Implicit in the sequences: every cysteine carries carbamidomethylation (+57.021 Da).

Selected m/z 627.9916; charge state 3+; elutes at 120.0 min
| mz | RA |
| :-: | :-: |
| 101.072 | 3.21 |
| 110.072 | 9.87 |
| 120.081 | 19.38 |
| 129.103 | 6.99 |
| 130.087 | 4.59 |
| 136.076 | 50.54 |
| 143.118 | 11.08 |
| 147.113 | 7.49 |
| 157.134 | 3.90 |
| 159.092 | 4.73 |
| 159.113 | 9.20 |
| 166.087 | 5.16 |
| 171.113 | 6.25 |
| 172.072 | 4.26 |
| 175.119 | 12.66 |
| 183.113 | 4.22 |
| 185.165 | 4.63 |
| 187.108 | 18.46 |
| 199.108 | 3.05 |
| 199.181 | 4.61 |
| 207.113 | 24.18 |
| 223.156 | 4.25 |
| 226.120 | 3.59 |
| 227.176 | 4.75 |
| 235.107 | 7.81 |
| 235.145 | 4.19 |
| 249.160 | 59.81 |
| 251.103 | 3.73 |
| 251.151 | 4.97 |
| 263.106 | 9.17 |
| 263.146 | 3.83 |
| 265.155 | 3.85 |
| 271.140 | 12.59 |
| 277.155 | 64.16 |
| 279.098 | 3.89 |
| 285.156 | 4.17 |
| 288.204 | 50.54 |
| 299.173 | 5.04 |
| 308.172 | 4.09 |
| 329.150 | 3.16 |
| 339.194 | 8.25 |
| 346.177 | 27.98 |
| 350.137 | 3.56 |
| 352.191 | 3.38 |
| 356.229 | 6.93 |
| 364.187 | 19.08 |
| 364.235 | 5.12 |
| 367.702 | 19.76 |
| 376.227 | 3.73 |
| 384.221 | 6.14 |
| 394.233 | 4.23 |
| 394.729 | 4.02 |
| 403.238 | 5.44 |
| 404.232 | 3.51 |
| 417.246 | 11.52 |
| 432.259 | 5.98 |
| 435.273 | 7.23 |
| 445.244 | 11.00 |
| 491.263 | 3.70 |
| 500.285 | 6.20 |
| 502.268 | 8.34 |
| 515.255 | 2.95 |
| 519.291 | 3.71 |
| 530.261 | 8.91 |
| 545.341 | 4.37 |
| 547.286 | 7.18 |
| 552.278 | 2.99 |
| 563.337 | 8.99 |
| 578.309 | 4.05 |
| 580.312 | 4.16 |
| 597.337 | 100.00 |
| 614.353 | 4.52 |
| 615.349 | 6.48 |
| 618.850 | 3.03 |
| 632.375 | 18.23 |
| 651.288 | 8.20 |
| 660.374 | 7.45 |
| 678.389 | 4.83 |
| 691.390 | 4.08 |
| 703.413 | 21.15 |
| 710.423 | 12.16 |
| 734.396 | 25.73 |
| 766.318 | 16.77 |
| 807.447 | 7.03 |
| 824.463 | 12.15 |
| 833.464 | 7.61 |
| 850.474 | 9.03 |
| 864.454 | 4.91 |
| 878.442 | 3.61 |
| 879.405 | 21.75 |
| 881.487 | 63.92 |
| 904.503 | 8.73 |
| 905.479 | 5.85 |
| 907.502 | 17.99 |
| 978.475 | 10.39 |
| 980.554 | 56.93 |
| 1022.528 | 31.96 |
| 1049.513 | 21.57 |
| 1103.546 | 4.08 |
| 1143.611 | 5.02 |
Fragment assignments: [(147.113, "y1"), (404.232, "y3"), (491.263, "y4"), (651.288, "y5"), (766.318, "y6"), (879.405, "y7"), (978.475, "y8"), (1049.513, "y9"), (251.151, "b2"), (364.235, "b3"), (435.273, "b4"), (563.337, "b5"), (339.194, "b6++"), (734.396, "b7"), (367.702, "b7++"), (833.464, "b8"), (904.503, "b9"), (129.103, "y1-H2O"), (130.087, "y1-NH3"), (223.156, "a2"), (101.072, "Q immonium"), (110.072, "H immonium"), (159.092, "W immonium")]
Sequences that fit:
1. HIIAQNGVAVIDCSWAK	0.99
Modified residues: only the fixed ones
Calculated mass: 1880.9567 Da
Precursor mass error: -2.0 ppm
Cleavages seen: 14 of 16
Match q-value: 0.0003
Source protein: 18S rRNA aminocarboxypropyltransferase (TSR3, A0A8V0ZE90)
Organism: Gallus gallus
Likely interfering peptide: IYVGNLPPDIR (2+, m/z 628.85): y1 175.119, b2 277.155, y2 288.204, b3 376.227, y4 500.285, b5 547.286, y5 597.337, b6 660.374, y6 710.423, y7 824.463, y8 881.487, y9 980.554

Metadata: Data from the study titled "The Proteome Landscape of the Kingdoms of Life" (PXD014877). Recorded for this sample: organism: Gallus gallus; fraction: high-pH fraction 7. The protein sample was treated with trypsin for digestion. For these measurements the instrument was Q Exactive and fragmentation was done by HCD.